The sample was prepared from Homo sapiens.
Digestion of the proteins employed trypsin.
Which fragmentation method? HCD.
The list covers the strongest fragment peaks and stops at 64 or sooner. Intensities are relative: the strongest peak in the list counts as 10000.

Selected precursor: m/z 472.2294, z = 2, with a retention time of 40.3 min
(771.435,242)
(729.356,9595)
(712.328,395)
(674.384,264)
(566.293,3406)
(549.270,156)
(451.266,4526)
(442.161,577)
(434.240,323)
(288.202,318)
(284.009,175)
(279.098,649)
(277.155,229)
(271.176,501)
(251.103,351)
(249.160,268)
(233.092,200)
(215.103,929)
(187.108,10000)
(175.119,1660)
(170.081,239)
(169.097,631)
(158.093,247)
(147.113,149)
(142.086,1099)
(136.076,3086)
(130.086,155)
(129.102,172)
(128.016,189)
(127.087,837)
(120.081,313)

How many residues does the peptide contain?
It contains 7 residues.

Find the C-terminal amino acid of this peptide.
The residue is arginine (R).

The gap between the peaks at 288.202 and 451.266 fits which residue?
Taking the difference yields 163.064, in agreement with tyrosine (Y), residue mass 163.063.

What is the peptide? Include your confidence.
DVYDYLR (99%)

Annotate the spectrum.
175.119 → y1
288.202 → y2
451.266 → y3
566.293 → y4
729.356 → y5
215.103 → b2
158.093 → y1-NH3
271.176 → y2-NH3
434.240 → y3-NH3
549.270 → y4-NH3
712.328 → y5-NH3
187.108 → a2
249.160 → YL-CO internal
251.103 → YD-CO internal
277.155 → YL internal
279.098 → YD internal
442.161 → YDY internal
136.076 → Y immonium

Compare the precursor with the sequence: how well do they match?
Calculation gives m/z 472.2296, hence an error of -0.5 ppm.

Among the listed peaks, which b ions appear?
b2.